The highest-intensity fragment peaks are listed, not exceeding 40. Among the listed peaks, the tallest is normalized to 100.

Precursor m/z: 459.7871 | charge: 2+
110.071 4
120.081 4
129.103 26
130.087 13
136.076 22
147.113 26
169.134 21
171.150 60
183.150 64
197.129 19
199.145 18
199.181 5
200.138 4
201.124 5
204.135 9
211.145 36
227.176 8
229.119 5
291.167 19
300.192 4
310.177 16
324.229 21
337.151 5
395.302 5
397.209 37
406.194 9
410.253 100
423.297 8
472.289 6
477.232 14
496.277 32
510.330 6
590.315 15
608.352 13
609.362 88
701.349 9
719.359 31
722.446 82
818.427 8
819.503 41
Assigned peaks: 410.253 [y(7)++]; 609.362 [y(5)+]; 722.446 [y(6)+]; 183.150 [int(PL-CO)]; 819.503 [y(7)+]; 397.209 [y(3)+]; 211.145 [int(PL)]; 496.277 [y(4)+]; 129.103 [y(1)-H2O+]; 147.113 [y(1)+]; 136.076 [imm. Y]; 324.229 [int(PLL)]; 169.134 [a(2)+]; 197.129 [b(2)+]; 310.177 [y(2)+]; 130.087 [y(1)-NH3+]; 423.297 [b(4)+]; 227.176 [int(LL)]; 510.330 [int(PLLVS)]; 199.181 [int(LL-CO)]; 395.302 [a(4)+]; 300.192 [int(LVS)]
Putative IDs: {"VPLLVSYK": "99%"}
Chemical formula: C45H75N9O11
Error: +1.1 ppm
Bonds covered: 7 of 7
Protein: Annexin (anxa11a, B8A4V2)
Species: Danio rerio

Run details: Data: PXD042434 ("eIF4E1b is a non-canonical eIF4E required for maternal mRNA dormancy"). The sample under study is from Danio rerio. Protease for the digest: trypsin. Fragmentation type: HCD.